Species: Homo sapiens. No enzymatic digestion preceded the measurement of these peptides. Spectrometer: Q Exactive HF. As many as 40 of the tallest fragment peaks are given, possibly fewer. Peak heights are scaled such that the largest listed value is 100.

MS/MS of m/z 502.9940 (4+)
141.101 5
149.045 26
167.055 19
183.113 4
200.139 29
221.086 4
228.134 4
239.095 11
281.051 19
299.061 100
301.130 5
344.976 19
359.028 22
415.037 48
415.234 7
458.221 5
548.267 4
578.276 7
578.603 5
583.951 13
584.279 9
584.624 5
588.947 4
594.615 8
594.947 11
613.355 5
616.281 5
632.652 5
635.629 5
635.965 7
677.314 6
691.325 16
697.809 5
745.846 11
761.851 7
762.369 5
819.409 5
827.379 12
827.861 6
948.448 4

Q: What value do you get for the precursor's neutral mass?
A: The expression (m/z − 1.00728) × 4 evaluates to 2007.947 Da.

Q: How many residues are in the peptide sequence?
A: Its length is 17 residues.

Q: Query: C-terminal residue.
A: Glycine (G)

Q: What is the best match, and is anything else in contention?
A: NIKYHEEFEKSRMGPSG
Estimated confidence: high

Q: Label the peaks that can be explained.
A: y7 = 691.325, y8 = 819.409, y9 = 948.448, y10 2+ = 548.267, y12 2+ = 677.314, y13 2+ = 745.846, y14 2+ = 827.379, y15 3+ = 594.615, b2 = 228.134, b14 3+ = 583.951, a2 = 200.139, y15 3+ iso1 = 594.947

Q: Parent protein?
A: LIM and SH3 domain protein 1 (LASP1, Q14847), residues 119 to 135.

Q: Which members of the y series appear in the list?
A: y7, y8, y9, y10, y12, y13, y14 and y15.